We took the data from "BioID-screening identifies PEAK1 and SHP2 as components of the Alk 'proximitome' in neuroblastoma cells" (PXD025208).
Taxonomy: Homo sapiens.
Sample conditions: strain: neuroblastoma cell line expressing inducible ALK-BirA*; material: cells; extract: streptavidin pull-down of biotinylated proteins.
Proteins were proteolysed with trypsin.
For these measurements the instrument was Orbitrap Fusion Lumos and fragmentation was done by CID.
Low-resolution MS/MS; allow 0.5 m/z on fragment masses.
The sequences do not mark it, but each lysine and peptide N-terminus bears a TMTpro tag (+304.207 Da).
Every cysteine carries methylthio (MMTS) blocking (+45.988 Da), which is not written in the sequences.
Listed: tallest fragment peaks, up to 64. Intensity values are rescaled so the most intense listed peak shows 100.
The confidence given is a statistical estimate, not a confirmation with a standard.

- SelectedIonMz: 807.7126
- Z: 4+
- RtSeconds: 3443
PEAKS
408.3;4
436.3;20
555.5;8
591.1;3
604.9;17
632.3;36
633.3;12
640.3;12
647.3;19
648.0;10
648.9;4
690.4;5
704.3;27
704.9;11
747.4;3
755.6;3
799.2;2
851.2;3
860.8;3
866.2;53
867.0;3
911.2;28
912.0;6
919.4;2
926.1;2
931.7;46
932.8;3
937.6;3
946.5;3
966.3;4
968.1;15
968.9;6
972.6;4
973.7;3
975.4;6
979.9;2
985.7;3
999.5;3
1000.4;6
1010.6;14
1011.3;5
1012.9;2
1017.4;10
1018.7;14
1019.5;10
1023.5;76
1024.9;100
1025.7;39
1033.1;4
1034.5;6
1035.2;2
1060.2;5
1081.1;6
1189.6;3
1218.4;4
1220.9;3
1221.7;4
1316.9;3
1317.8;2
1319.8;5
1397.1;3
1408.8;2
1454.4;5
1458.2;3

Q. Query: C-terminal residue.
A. That is arginine (R).

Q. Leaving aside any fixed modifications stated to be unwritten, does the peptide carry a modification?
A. Negative.

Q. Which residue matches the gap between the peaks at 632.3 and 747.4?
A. Subtraction gives 115.1, which matches the residue mass of aspartate (D) (115.0).

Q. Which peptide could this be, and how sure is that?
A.
  MPSGKVAQPTITDNKDGTVTVR (prob. 99%)

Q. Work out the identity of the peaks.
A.
ion	m/z
a1	408.3
b1	436.3
b5++	555.5
b6++	604.9
y6	632.3
y6 M+1	633.3
b7++	640.3
y9++	647.3
b8++	704.3
y7	747.4
y11++	755.6
b16+++	866.2
y14++	911.2
y21+++	931.7
b13++	968.1
y16++	1010.6
b21+++	1018.7
b14++	1024.9
y17++	1060.2
y21++	1397.1
y10	1408.8

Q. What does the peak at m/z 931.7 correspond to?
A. The peak at m/z 931.7 is assigned to y21+++, which represents the last 21 residues (PSGKVAQPTITDNKDGTVTVR), charge 3+.

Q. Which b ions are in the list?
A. b1, b5, b6, b7, b8, b13, b14, b16 and b21.

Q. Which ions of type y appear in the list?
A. y6, y7, y9, y10, y11, y14, y16, y17 and y21.

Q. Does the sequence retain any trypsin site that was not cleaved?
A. It contains 2, located after K5 and K15.